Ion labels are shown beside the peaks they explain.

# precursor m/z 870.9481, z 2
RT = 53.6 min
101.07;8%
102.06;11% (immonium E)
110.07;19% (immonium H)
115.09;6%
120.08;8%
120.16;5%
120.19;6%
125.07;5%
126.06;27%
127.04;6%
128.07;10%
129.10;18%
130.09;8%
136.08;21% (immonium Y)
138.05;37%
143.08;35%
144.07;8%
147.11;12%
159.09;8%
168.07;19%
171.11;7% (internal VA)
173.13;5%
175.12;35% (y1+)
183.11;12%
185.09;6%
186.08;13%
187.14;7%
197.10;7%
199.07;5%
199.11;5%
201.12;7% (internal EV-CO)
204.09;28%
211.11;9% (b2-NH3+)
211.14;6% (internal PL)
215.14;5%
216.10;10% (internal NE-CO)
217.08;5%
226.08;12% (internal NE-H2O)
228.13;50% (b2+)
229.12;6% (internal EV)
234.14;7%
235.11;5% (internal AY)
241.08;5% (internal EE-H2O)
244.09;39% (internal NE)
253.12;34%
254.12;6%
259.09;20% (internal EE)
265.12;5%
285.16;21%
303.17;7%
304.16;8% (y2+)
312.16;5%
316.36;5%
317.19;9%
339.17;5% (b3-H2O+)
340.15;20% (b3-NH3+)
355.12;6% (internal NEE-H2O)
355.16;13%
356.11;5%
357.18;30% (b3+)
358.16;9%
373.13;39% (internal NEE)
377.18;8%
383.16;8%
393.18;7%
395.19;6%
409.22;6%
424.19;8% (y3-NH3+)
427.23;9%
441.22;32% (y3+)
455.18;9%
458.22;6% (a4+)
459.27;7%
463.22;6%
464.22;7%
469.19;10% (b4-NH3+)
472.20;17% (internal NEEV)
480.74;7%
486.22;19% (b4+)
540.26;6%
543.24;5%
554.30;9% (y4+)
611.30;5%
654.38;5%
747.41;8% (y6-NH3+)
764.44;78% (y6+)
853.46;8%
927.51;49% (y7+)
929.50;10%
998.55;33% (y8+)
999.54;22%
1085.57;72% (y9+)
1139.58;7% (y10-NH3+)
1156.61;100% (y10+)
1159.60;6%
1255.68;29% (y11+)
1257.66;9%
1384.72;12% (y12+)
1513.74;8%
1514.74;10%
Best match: INEEVASAYPLIHER
Estimated confidence: 0.99
Runners-up: -
PTMs: none
Calculated monoisotopic mass: 1739.8842 Da
Precursor error: -1.5 ppm
Bonds covered: 12 of 14
Species: Drosophila melanogaster
Observed mass: 1739.882 Da

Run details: This one is from Drosophila melanogaster. The protease used was trypsin. Spectra from Q Exactive, fragmentation method HCD.